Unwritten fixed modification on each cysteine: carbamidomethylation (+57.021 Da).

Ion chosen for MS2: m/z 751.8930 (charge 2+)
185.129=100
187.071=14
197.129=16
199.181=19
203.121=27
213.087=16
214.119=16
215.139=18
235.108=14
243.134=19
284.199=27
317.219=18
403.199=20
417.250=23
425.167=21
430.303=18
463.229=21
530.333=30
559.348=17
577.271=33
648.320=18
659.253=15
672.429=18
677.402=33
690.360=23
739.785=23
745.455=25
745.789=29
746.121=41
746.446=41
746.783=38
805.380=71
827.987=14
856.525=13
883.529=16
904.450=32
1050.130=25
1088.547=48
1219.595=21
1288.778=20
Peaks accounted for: 317.22: y3, 430.30: y4, 559.35: y5, 672.43: y6, 1088.55: y10, 1219.60: y11, 185.13: b2, 284.20: b3
Candidates, best first:
#1 AIVMDDADLELAVK, very strong, 99%
Modifications: none | Chemical formula: C65H111N15O23S | Calculated mass: 1501.7698 Da | Precursor error: +1.1 ppm | Share of listed intensity explained: 25% | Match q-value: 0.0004 | Measured neutral mass: 1501.771 Da | Peptide ends: one end was not made by the enzyme | Order taken from the database: A1-I2, D5-D8, A12-K14

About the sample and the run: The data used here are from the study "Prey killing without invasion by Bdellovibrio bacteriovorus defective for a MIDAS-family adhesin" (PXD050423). Enzyme used for proteolysis: trypsin. Fragmentation was carried out by HCD, with Q Exactive as the instrument.